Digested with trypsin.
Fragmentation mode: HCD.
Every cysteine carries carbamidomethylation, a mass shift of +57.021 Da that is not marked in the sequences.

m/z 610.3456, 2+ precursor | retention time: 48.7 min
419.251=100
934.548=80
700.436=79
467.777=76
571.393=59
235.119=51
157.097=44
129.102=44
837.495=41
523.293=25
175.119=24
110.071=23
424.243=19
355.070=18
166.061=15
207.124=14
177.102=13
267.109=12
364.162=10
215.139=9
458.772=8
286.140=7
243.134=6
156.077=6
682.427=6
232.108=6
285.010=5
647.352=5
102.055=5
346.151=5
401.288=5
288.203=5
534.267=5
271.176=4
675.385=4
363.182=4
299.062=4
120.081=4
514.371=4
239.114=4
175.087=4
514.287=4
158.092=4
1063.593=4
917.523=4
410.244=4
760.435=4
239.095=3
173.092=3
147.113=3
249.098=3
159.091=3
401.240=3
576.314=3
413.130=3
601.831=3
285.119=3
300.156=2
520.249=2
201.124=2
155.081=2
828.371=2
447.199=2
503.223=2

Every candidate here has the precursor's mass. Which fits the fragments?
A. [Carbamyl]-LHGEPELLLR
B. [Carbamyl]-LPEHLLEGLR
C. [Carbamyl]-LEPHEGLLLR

[Carbamyl]-LEPHEGLLLR, listed as C.

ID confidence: 99%
Marked peaks:
m/z 102.06: immonium E
m/z 110.07: immonium H
m/z 129.10: a1
m/z 157.10: b1
m/z 158.09: y1-NH3
m/z 175.12: y1
m/z 207.12: internal PH-CO
m/z 235.12: internal PH
m/z 239.11: internal HE-CO
m/z 249.10: internal HE-H2O
m/z 267.11: internal HE
m/z 271.18: y2-NH3
m/z 286.14: b2
m/z 288.20: y2
m/z 300.16: internal EGL
m/z 346.15: internal EPH-H2O
m/z 364.16: internal EPH
m/z 401.29: y3
m/z 410.24: y7-H2O^2
m/z 419.25: y7^2
m/z 458.77: y8-H2O^2
m/z 467.78: y8^2
m/z 514.29: b9-H2O^2
m/z 514.37: y4
m/z 520.25: b4
m/z 523.29: b9^2
m/z 534.27: internal PHEGL
m/z 571.39: y5
m/z 601.83: precursor-NH3^2
m/z 647.35: internal PHEGLL
m/z 682.43: y6-H2O
m/z 700.44: y6
m/z 837.50: y7
m/z 917.52: y8-NH3
m/z 934.55: y8
m/z 1063.59: y9